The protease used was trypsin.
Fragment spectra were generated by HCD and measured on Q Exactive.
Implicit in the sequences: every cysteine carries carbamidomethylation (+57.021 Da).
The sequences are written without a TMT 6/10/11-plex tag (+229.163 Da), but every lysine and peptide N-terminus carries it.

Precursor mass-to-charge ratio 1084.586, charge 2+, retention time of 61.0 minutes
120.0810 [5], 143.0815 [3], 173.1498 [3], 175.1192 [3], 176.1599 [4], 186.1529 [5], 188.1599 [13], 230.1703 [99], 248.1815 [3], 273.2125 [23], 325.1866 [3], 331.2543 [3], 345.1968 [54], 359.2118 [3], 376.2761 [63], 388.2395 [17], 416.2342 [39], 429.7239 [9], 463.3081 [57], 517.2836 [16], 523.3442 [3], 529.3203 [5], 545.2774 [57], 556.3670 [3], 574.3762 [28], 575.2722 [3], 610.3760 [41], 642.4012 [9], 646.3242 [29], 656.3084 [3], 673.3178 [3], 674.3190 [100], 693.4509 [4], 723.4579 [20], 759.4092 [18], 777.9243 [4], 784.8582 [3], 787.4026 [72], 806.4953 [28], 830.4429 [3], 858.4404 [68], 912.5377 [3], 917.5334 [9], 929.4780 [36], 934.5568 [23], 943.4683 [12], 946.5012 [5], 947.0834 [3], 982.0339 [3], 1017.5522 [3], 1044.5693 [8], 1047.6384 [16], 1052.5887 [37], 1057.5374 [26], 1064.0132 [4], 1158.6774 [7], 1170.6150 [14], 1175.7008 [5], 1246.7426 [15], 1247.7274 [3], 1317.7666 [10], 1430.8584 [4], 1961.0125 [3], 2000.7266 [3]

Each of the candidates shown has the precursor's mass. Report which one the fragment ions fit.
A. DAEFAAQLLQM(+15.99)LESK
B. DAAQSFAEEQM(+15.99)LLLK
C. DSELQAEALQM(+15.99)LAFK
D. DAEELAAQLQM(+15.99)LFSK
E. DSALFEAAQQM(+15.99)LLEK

Option D: DAEELAAQLQM(+15.99)LFSK.

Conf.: firm
Annotated peaks: imm(F) (120.0810), internal AA (143.0815), whole tag (230.1703), b(1) (345.1968), y(1) (376.2761), a(2) (388.2395), b(2) (416.2342), y(2) (463.3081), a(3) (517.2836), b(3) (545.2774), y(3) (610.3760), a(4) (646.3242), b(4)-H2O (656.3084), b(4) (674.3190), y(4) (723.4579), a(5) (759.4092), b(5) (787.4026), y(5)-CH4SO (806.4953), a(6) (830.4429), b(6) (858.4404), b(7) (929.4780), y(6)-CH4SO (934.5568), y(7)-CH4SO (1047.6384), precursor-CH4SO^2 (1052.5887), b(8) (1057.5374), b(9) (1170.6150), y(8)-CH4SO (1175.7008), y(9)-CH4SO (1246.7426), y(10)-CH4SO (1317.7666), y(11)-CH4SO (1430.8584)